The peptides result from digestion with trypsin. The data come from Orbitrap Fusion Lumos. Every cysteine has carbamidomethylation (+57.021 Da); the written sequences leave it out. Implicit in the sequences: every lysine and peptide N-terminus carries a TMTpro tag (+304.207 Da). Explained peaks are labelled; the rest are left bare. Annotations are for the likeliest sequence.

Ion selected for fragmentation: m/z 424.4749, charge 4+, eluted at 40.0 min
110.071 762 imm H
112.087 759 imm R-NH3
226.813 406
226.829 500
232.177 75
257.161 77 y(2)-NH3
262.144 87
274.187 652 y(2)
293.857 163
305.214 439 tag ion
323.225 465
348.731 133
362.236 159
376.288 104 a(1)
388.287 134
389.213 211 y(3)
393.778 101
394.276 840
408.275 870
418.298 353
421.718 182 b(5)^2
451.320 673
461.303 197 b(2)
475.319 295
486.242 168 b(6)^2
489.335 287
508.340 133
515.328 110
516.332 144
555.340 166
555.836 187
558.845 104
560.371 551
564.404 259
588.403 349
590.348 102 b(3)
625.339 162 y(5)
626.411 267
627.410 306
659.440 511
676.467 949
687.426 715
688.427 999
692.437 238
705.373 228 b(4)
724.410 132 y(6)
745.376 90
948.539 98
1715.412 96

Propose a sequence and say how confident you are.
VGEDHEVHVDVR (prob. 98%)

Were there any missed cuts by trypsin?
There are none.

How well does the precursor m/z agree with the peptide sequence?
Expected m/z 424.4750; deviation -0.2 ppm.

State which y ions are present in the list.
y2, y3, y5 and y6.